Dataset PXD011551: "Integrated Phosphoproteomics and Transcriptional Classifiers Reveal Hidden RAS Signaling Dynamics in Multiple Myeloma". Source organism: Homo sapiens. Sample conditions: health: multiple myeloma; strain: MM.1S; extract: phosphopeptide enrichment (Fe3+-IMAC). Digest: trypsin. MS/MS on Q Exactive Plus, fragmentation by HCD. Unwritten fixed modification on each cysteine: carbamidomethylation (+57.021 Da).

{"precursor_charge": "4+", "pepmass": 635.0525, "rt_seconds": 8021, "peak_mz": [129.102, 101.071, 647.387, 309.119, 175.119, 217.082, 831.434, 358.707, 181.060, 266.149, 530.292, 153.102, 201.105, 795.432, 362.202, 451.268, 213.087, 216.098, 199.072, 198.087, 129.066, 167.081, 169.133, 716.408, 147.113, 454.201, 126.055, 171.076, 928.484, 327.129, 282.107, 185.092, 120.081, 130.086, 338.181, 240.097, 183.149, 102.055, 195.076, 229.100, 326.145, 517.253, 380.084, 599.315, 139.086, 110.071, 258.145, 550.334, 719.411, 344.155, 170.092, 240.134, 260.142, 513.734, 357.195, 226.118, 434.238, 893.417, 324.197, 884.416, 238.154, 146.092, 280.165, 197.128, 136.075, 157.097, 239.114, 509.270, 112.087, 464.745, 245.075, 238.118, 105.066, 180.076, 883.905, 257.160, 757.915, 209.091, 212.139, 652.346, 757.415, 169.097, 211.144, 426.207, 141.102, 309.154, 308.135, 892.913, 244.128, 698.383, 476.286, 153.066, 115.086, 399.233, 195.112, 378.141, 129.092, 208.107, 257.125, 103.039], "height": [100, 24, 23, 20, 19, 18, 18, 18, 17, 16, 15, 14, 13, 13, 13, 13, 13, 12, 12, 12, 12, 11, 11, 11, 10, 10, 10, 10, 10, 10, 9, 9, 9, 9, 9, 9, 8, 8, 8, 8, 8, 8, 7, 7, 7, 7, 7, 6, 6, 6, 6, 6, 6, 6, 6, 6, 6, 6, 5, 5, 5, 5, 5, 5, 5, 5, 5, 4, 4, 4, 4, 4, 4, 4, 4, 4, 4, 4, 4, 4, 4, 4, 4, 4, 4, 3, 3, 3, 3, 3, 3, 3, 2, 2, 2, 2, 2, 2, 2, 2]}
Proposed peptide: QSQQPMKPIS[+79.9663]PVKDPVS[+79.9663]PASQK 85%
Modified residues: phosphorylation on S10 and phosphorylation on S17
Theoretical neutral mass: 2536.1798 Da
Mass error: +0.4 ppm
Bond coverage: 6 of 21
Source protein: TP53-binding protein 1 (TP53BP1, Q12888)
Position in protein: 1085-1106
Precursor neutral mass: 2536.181 Da
Ion assignments: 101.071 a1; 129.102 y1-H2O; 130.086 y1-NH3; 147.113 y1; 198.087 b2-H2O; 199.072 b2-NH3; 216.098 b2; 257.160 y2-H2O; 258.145 y2-NH3; 326.145 b3-H2O; 327.129 b3-NH3; 344.155 b3; 357.195 internal PMK; 362.202 y3; 378.141 internal PIS[+79.9663]; 454.201 b4-H2O; 530.292 y5; 599.315 y6-H3PO4; 652.346 b12-H3PO4^2+; 698.383 y7-H3PO4; 795.432 y8-H3PO4; 893.417 y8